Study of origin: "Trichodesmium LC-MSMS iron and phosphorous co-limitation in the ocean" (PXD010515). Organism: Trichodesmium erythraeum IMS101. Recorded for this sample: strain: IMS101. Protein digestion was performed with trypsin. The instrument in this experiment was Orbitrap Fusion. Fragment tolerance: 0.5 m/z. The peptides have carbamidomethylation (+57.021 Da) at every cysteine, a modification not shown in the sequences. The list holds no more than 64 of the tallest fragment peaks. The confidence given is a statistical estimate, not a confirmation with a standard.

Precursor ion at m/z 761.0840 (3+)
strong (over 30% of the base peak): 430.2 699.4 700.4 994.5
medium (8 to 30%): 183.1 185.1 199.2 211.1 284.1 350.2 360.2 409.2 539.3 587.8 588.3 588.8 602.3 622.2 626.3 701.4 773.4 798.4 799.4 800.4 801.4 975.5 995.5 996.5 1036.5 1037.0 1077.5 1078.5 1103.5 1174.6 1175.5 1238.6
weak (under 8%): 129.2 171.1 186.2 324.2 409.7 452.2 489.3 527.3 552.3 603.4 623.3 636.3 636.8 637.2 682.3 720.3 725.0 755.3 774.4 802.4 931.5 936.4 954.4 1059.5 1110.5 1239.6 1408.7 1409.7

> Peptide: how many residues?
Residue count: 21.

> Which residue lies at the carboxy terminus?
Arginine, symbol R.

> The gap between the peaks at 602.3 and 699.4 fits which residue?
The gap is 97.1, which matches proline (P), residue mass 97.1.

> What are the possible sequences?
LPPILMAHGIEDPVVPIEQGR [almost certain]

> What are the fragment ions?
* 360.2 = y(3)
* 489.3 = y(4)
* 602.3 = y(5)
* 699.4 = y(6)
* 350.2 = y(6)++
* 798.4 = y(7)
* 994.5 = y(9)
* 1238.6 = y(11)
* 1408.7 = y(13)
* 773.4 = y(14)++
* 931.5 = y(17)++
* 1036.5 = y(19)++
* 211.1 = b(2)
* 682.3 = y(6)-NH3
* 183.1 = a(2)
* 800.4 = y(15)-NH3++ or y(15)-H2O++
* 700.4 = y(6) isotope
* 799.4 = y(7) isotope
* 995.5 = y(9) isotope
* 1239.6 = y(11) isotope

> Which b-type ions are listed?
b2.

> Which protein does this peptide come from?
Phospholipase/Carboxylesterase (Tery_2641, Q111I8), residues 142 to 162.

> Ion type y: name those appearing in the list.
y3, y4, y5, y6, y7, y9, y11, y13, y14, y17 and y19.

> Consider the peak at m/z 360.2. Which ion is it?
Assignment for m/z 360.2: y(3), i.e. the last 3 residues (QGR), charge 1+.